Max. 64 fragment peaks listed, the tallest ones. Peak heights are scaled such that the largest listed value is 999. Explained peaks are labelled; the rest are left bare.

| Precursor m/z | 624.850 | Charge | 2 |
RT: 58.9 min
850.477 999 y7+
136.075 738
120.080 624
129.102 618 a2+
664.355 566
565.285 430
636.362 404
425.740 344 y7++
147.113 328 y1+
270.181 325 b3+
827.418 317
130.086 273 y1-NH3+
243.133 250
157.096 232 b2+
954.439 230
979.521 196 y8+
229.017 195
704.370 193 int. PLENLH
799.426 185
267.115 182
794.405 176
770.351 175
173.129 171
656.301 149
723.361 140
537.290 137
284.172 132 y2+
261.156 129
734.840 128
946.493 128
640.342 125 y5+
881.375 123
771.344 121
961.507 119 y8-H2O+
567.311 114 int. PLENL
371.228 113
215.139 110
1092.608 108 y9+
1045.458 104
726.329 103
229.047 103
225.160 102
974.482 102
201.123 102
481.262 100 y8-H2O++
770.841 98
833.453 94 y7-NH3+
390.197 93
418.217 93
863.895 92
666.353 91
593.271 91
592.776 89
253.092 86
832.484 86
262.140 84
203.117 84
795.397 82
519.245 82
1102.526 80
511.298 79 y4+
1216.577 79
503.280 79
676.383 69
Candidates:
1. GVLEPLENLHK [almost certain]
PTMs: none
Calculated monoisotopic mass: 1247.6874 Da
Intensity explained: 35%
Protein match: Protein TANC2 (TANC2, Q9HCD6)
Residues whose order the peaks leave open: G1-V2, P5-L6, N8-L9
Looks chimeric with: RGFGFVYFQNHDAADK/3 at m/z 624.63, with y2+ at 262.140; b4+ at 418.217; y5+ at 519.245; b5+ at 565.285; y6+ at 656.301; b6+ at 664.355; b7+ at 827.418; b8+ at 974.482

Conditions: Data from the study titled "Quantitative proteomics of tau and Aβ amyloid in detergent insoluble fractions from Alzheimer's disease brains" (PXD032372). The specimen is from Homo sapiens. Proteolysis: trypsin. Recorded with HCD fragmentation (instrument: Orbitrap Eclipse).